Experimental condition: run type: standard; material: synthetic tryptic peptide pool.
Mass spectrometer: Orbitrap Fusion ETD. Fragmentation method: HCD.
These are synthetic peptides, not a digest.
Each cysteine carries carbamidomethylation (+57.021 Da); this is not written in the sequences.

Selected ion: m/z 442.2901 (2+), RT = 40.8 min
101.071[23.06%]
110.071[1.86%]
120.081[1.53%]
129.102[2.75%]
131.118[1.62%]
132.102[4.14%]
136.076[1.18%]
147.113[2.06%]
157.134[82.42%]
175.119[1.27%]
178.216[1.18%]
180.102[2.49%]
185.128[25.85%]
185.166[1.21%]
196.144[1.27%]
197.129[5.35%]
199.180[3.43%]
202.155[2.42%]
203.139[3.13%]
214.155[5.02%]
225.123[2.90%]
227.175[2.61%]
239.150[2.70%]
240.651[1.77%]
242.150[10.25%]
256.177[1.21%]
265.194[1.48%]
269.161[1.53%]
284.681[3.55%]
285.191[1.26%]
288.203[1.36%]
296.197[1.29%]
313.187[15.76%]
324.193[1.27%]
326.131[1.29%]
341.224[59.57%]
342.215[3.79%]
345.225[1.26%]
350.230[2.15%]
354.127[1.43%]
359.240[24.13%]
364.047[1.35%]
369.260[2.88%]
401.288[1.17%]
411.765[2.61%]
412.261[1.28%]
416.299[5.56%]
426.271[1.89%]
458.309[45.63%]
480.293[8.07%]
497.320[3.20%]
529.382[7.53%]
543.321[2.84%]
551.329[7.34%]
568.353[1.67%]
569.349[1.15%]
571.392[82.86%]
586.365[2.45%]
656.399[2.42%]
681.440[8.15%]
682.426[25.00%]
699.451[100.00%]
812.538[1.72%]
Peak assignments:
y1	132.102
y2	203.139
y3	359.240
y4	458.309
y5	571.392
y6	699.451
y6^2	350.230
y7	812.538
b2	185.128
b3	313.187
b4	426.271
b6	681.440
b6^2	341.224
y3-17	342.215
y6-17	682.426
a2	157.134
a3	285.191
int(LQ-28)	214.155
int(LQ)	242.150
int(VR)	256.177
int(LVR)	369.260
int(QLVR)	497.320
Q immonium	101.071
Ranking:
1. ALQLVRAL - 99%
Modifications: none
Calculated monoisotopic mass: 882.5651 Da
Mass error: +0.6 ppm
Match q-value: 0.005
Measured neutral mass: 882.566 Da
Termini: one end was not made by the enzyme